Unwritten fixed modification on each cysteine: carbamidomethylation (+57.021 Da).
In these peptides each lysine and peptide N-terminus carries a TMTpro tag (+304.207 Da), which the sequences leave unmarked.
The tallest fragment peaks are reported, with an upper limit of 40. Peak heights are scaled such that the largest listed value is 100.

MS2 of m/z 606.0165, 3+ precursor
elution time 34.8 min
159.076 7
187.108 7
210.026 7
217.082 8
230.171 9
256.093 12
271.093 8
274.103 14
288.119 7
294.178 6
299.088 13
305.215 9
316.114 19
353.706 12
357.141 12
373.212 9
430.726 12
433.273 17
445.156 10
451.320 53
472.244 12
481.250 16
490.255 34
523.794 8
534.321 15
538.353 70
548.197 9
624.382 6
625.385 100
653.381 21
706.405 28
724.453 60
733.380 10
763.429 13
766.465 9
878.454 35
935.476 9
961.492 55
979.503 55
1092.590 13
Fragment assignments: 451.320 = y(1), 538.353 = y(2), 625.385 = y(3), 724.453 = y(4), 433.273 = b(1), 534.321 = b(2), 706.405 = b(4), 763.429 = b(5), 878.454 = b(6), 979.503 = b(7), 1092.590 = b(8), 961.492 = b(7)-H2O, 159.076 = int. TG, 187.108 = int. VS, 217.082 = int. DT, 256.093 = int. TGD-H2O, 274.103 = int. TGD, 305.215 = whole tag
Proposed peptide: QTATGDTIVSSK (confidence 99%)
PTMs: only the fixed ones
Formula: C65[13C]14H136N16[15N]4O27
Monoisotopic mass: 1815.0235 Da
Explained intensity: 69%
Backbone bonds with an ion: 10 of 11
Residues whose order the peaks leave open: A3-T4

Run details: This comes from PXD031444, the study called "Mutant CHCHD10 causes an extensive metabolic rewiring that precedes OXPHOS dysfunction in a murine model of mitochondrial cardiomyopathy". Derived from Mus musculus. Conditions of this sample: material: heart. The digest was prepared with trypsin. Acquisition details: instrument Orbitrap Fusion Lumos, fragmentation HCD.